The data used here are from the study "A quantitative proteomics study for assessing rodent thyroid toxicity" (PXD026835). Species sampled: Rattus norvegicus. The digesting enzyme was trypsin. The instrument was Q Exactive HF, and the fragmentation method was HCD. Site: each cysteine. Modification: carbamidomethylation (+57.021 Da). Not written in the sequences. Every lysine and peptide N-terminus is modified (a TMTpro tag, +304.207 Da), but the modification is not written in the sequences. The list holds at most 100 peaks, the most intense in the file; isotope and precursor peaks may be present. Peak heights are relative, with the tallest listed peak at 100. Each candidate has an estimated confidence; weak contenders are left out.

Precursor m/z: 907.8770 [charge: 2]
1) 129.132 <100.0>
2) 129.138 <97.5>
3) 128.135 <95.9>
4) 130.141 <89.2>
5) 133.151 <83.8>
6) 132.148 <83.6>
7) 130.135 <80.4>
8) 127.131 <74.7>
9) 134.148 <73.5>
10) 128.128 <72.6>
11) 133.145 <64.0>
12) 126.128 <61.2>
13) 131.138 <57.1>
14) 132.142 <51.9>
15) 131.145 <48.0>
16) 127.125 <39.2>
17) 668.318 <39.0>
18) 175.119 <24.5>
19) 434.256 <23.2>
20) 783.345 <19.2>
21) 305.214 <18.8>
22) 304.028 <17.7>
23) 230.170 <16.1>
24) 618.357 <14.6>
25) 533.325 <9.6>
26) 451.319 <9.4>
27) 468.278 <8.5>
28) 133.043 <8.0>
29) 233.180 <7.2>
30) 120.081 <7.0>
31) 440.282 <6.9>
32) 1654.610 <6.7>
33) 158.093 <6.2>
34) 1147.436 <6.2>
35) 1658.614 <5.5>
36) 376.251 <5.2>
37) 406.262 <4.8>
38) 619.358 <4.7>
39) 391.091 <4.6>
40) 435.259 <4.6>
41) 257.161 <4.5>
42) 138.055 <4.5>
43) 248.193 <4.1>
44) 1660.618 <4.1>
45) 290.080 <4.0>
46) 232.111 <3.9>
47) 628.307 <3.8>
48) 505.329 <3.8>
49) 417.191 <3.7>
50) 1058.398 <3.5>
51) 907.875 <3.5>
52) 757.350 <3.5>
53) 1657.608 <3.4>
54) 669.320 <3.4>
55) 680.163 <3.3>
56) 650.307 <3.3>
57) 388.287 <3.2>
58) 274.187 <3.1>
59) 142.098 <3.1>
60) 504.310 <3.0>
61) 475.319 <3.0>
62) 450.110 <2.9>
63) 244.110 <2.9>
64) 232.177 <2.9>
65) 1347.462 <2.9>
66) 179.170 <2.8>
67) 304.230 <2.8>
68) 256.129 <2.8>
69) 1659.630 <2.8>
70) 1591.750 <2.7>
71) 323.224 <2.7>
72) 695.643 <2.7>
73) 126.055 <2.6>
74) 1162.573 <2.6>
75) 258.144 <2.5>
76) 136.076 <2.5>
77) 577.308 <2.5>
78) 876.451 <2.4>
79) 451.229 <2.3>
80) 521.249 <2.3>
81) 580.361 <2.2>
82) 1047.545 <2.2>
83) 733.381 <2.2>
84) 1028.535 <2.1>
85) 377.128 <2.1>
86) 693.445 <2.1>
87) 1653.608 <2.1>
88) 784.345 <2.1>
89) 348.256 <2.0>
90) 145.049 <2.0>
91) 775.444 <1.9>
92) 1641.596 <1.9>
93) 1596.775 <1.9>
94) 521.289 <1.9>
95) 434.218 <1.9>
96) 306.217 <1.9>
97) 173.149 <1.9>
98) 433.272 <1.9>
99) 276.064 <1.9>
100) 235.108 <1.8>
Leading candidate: YCECDDFSCVR
Confidence: confident
Chemical formula: C68[13C]7H112N18[15N]2O26S3; Monoisotopic mass: 1813.7394 Da; Mass error: +0.0 ppm; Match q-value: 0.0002; Protein: Integrin beta-3 (Itgb3, Q8R2H2); Measured neutral mass: 1813.739 Da; Residues whose order the peaks leave open: C4-D5
Peak labels: tag reporter 129.132; tag reporter 129.138; tag reporter 128.135; tag reporter 130.141; tag reporter 133.151; tag reporter 132.148; tag reporter 130.135; tag reporter 127.131; tag reporter 134.148; tag reporter 128.128; tag reporter 133.145; tag reporter 126.128; tag reporter 131.138; tag reporter 132.142; tag reporter 131.145; tag reporter 127.125; y5 668.318; y1 175.119; y6 783.345; intact tag 305.214; b1 468.278; imm(C(cam)) 133.043; imm(F) 120.081; a1 440.282; y1-NH3 158.093; b6 1147.436; internal-CDD 391.091; y2-NH3 257.161; b2 628.307; y3-NH3 417.191; y8 1058.398; p^2+ 907.875; b3 757.350; y5 iso1 669.320; y5-H2O 650.307; y2 274.187; internal-CEC 450.110; y10 1347.462; imm(Y) 136.076; y4 521.249; y6 iso1 784.345; y3 434.218; intact tag iso1 306.217